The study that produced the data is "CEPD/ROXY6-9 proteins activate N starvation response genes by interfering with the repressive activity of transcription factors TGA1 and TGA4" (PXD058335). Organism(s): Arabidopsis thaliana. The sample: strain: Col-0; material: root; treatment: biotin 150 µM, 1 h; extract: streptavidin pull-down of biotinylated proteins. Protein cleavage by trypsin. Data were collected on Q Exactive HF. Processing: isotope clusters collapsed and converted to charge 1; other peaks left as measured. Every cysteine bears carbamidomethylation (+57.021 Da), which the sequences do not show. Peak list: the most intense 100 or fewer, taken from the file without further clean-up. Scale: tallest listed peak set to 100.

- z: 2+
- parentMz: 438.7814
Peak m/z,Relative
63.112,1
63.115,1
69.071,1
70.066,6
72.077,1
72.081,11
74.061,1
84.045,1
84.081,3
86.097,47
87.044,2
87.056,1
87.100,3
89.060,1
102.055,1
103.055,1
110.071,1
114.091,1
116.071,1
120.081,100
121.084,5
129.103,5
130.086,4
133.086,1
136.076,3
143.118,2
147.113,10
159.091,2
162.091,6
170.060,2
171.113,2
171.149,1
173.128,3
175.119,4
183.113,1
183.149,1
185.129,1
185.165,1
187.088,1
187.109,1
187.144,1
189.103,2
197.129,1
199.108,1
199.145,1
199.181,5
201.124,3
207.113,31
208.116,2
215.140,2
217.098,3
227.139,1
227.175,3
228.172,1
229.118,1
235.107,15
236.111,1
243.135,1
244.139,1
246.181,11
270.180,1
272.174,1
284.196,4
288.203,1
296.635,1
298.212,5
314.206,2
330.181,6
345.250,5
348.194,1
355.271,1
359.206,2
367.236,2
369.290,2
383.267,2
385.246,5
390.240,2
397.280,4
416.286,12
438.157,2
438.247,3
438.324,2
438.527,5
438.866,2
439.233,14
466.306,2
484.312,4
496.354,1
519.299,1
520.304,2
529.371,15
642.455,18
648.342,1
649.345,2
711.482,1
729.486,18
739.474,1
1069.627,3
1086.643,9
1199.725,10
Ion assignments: 147.113 y1 +K, 246.181 y2 +V, 345.250 y3 +V, 416.286 y4 +A, 529.371 y5 +L, 642.455 y6 +L, 729.486 y7 +S, 235.107 b2 +FS, 348.194 b3 +L, 129.103 y1-H2O, 130.086 y1-NH3, 228.172 y2-H2O, 711.482 y7-H2O, 217.098 b2-H2O, 330.181 b3-H2O, 207.113 a2, 143.118 int AV-CO, 171.113 int AV, 171.149 int VV-CO, 173.128 int SL-CO, 183.113 int SL-H2O, 185.129 int LA, 199.145 int VV, 199.181 int LL-CO, 201.124 int SL, 227.175 int LL, 270.180 int AVV, 284.196 int LAV, 298.212 int LLA, 314.206 int SLL, 383.267 int LAVV, 385.246 int SLLA, 397.280 int LLAV, 72.081 immonium V, 84.081 immonium K-NH3, 86.097 immonium L/I, 120.081 immonium F, 87.100 immonium L/I M+1, 121.084 immonium F M+1, 208.116 a2 M+1, 236.111 b2 M+1
Peptide candidates:
  FSLLAVVK [confident]
Formula: C43H73N9O10
Calculated monoisotopic mass: 875.5480 Da
Share of listed intensity explained: 76%
Bonds covered: 7 of 7
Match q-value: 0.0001
Observed mass: 875.548 Da
Order taken from the database: none